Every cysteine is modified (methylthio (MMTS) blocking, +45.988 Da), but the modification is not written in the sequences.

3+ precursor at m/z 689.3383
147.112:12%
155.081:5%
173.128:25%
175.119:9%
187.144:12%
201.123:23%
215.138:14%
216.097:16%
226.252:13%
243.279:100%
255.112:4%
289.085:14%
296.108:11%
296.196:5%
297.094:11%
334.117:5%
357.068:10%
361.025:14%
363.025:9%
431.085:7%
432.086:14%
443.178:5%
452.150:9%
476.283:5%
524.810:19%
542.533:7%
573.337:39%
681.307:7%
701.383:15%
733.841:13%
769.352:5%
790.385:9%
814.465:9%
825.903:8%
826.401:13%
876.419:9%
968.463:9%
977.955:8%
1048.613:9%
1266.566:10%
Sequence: ISNTAISISDHTALAQFCK
Assignment confidence: firm
Also possible: none found
Mods: only the fixed ones
Molecular formula: C88H144N24O29S2
Calculated mass: 2064.9972 Da
Bond coverage: 10 of 18
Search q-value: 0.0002
From protein: Trifunctional purine biosynthetic protein adenosine-3 (GART, P22102)
Location: 45-63
Species: Homo sapiens
Labelled peaks: 147.112 (y1), 173.128 (a2), 201.123 (b2), 296.108 (y2), 443.178 (y3), 733.841 (y13++), 790.385 (y14++), 825.903 (y15++), 826.401 (y7), 876.419 (y16++), 968.463 (y18-NH3++), 1266.566 (y11)

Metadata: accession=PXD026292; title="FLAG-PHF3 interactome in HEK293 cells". Taxonomy: Homo sapiens. The study identifies PHF3 as a reader of the phosphorylated RNA polymerase II C-terminal domain and a regulator of transcription and mRNA stability. This dataset maps the PHF3 interactome: FLAG-tagged PHF3 was transiently expressed in HEK293T cells and immunoprecipitated with anti-FLAG beads, with empty-vector immunoprecipitations as controls, across several independent experiments. Sample conditions: strain: HEK293T; material: cells (anti-FLAG immunoprecipitate); time: 48 h after transfection. Cleavage enzyme: trypsin. These are HCD spectra acquired on Q Exactive.